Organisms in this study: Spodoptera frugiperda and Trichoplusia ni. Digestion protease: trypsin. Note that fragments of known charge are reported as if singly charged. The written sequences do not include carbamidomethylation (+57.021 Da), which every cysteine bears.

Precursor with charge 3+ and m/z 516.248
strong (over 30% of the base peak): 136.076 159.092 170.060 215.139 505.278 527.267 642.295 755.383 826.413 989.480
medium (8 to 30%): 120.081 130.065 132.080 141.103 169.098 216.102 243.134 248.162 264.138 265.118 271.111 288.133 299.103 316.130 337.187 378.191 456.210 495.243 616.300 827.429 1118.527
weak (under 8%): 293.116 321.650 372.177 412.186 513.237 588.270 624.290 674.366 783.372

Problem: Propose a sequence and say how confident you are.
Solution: WELEYALDGSHAR
Confidence: 99%
Not ruled out: none

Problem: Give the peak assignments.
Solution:
mz,ion
527.27,y(5)
264.14,y(5)++
642.30,y(6)
321.65,y(6)++
755.38,y(7)
378.19,y(7)++
826.41,y(8)
989.48,y(9)
495.24,y(9)++
1118.53,y(10)
616.30,y(11)++
316.13,b(2)
624.29,y(6)-H2O
288.13,a(2)
215.14,internal-EL-CO
243.13,internal-EL
265.12,internal-EY-CO
293.12,internal-EY
372.18,internal-ELE
136.08,imm(Y)
159.09,imm(W)

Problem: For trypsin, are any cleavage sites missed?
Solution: Count: 0.

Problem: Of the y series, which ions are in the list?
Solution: y5, y6, y7, y8, y9, y10 and y11.

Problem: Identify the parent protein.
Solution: Plexin domain-containing protein 2 (LOC113503654, A0A7E5WMB2, Trichoplusia ni), residues 30 to 42; the same sequence is also encoded elsewhere (other genes: 1).

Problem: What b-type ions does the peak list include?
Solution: b2.